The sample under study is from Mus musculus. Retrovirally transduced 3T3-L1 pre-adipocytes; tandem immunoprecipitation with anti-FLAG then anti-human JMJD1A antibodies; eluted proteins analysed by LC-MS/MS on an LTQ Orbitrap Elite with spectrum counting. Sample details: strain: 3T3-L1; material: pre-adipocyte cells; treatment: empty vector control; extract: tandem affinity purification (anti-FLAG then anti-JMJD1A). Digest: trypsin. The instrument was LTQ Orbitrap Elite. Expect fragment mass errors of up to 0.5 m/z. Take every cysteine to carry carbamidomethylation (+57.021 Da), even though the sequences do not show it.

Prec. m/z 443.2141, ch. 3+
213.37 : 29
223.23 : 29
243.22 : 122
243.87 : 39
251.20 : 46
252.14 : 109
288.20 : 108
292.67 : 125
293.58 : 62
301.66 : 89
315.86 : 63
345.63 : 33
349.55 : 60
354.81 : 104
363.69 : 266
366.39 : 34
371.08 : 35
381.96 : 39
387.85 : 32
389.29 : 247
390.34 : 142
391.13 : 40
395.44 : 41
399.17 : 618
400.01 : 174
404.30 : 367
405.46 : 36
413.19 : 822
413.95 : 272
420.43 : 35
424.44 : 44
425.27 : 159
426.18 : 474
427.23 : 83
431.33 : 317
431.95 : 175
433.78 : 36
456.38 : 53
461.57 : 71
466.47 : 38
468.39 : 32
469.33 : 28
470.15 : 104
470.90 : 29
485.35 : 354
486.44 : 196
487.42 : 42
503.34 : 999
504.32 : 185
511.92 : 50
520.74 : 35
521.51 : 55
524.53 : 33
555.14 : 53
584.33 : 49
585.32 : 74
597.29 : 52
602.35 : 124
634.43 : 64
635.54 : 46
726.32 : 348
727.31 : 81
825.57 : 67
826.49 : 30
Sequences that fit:
1. SNHEEEVNTLR (confidence 90%)
Formula: C53H86N18O22
Calculated monoisotopic mass: 1326.6164 Da
Precursor error: +3.1 ppm
Explained intensity: 52%
Cleavages seen: 5 of 10
Precursor neutral mass: 1326.620 Da
Peak identities: 288.20 [y2 +LR], 389.29 [y3 +T], 503.34 [y4 +N], 252.14 [y4^2], 602.35 [y5 +V], 301.66 [y5^2], 366.39 [y6^2 +E], 597.29 [b5], 726.32 [b6 +E], 363.69 [b6^2], 413.19 [b7^2 +V], 470.15 [b8^2 +N], 520.74 [b9^2 +T], 485.35 [y4-18], 292.67 [y5-18^2], 354.81 [b6-18^2], 404.30 [b7-18^2], 504.32 [y4 13C], 727.31 [b6 13C]